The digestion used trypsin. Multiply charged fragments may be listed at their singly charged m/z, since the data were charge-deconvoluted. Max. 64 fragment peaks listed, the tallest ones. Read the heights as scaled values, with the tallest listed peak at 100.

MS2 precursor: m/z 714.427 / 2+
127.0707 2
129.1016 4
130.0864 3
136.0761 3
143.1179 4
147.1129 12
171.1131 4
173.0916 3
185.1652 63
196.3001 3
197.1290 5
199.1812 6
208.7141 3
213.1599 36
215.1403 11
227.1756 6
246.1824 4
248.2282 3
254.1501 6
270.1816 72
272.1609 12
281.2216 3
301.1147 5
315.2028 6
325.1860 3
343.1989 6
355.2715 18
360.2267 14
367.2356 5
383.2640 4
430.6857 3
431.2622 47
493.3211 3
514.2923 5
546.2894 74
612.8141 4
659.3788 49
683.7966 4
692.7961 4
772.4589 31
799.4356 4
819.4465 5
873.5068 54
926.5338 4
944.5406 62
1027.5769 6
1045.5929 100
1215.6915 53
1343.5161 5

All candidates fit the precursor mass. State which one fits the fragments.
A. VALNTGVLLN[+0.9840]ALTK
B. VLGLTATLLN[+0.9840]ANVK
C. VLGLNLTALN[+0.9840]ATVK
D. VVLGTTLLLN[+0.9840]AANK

Best fit: B
Ion matches (b and y): 2 for A, 14 for B, 7 for C and 1 for D.

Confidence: 0.99
Assigned peaks: 129.1016 -> y1-H2O | 130.0864 -> y1-NH3 | 143.1179 -> internal-LG-CO | 147.1129 -> y1 | 171.1131 -> internal-LG | 173.0916 -> internal-TA | 185.1652 -> a2 | 197.1290 -> internal-LT-H2O | 199.1812 -> internal-LL-CO | 213.1599 -> b2 | 215.1403 -> internal-LT | 227.1756 -> internal-LL | 246.1824 -> y2 | 254.1501 -> internal-GLT-H2O | 270.1816 -> b3 | 272.1609 -> internal-GLT | 301.1147 -> internal-N[+0.9840]AN | 343.1989 -> y3-NH3 | 355.2715 -> a4 | 360.2267 -> y3 | 383.2640 -> b4 | 431.2622 -> y4 | 514.2923 -> y10-H2O 2+ | 546.2894 -> y5 | 659.3788 -> y6 | 772.4589 -> y7 | 873.5068 -> y8 | 926.5338 -> y9-H2O | 944.5406 -> y9 | 1027.5769 -> y10-H2O | 1045.5929 -> y10 | 1215.6915 -> y12